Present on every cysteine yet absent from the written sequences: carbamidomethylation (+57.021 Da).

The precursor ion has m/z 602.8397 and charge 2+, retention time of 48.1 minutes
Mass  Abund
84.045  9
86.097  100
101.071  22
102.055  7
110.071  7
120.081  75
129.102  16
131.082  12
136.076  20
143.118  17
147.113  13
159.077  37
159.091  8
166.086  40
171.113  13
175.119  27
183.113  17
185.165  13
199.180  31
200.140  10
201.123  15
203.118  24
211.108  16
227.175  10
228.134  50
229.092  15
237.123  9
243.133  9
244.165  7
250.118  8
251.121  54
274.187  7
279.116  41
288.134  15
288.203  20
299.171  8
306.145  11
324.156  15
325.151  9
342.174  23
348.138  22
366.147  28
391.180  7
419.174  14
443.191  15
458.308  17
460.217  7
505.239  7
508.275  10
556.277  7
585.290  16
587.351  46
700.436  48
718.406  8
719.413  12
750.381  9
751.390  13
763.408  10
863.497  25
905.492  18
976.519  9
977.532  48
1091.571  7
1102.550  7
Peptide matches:
1. LNNYIEAIVR, 99%
Elemental formula: C54H89N15O16
Calculated mass: 1203.6612 Da
Precursor mass error: +3.0 ppm
Share of listed intensity explained: 37%
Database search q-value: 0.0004
From protein: Nucleoprotein TPR (PSYICH_LOCUS7324, A0A9P0CYE0)
Residues: 415-424
Measured neutral mass: 1203.665 Da
Residues whose order the peaks leave open: A7-I8
Identified fragments: 84.045 imm(E-H2O); 86.097 imm(L/I); 102.055 imm(E); 136.076 imm(Y); 175.119 y1; 200.140 a2; 211.108 b2-NH3; 228.134 b2; 274.187 y2; 325.151 b3-NH3; 342.174 b3; 458.308 y4; 505.239 b4; 587.351 y5; 700.436 y6; 863.497 y7; 977.532 y8; 1091.571 y9

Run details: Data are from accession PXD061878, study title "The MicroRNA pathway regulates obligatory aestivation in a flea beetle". Species: Psylliodes chrysocephalus. Conditions of this sample: material: whole body, adult females (pool of 4). Digestion protease: trypsin. Note that the data were acquired on Q Exactive with HCD fragmentation.